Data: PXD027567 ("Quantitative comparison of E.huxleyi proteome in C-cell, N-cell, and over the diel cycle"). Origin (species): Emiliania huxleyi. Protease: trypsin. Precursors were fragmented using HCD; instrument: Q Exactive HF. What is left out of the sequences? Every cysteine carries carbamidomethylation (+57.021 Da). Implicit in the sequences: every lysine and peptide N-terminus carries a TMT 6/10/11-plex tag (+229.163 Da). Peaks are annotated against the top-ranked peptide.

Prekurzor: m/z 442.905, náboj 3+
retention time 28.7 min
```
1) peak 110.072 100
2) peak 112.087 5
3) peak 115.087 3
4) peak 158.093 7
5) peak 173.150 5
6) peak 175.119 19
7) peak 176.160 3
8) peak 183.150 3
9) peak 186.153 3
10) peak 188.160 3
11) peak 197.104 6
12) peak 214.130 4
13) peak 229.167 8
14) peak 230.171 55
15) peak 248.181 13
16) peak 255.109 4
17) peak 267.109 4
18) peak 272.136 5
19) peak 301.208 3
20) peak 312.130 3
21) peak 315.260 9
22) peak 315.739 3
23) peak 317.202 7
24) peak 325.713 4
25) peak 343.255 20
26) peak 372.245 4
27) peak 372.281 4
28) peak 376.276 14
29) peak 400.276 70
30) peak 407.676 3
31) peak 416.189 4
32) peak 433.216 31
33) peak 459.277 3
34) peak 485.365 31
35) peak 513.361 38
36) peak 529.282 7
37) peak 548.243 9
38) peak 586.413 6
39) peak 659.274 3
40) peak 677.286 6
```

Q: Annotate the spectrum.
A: 175.119 -> y1 +R, 433.216 -> y4 +SGN, 548.243 -> y5 +D, 677.286 -> y6 +E, 407.676 -> y7++ +H, 343.255 -> b1 +L, 400.276 -> b2 +G, 513.361 -> b3 +I, 325.713 -> b4++ +H, 158.093 -> y1-NH3, 272.136 -> y2-NH3, 416.189 -> y4-NH3, 659.274 -> y6-H2O, 315.260 -> a1, 372.281 -> a2, 485.365 -> a3, 267.109 -> int(HE), 110.072 -> Imm-H, 112.087 -> Imm-R-NH3, 230.171 -> whole tag

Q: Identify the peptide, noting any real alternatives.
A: LGIHEDSGNR
Confidence in the match: confident, 99%

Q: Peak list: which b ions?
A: b1, b2, b3 and b4.

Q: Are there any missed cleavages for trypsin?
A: No.

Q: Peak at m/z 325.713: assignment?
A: m/z 325.713 = b4++; the first 4 residues (LGIH), charge 2+.

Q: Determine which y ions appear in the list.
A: y1, y4, y5, y6 and y7.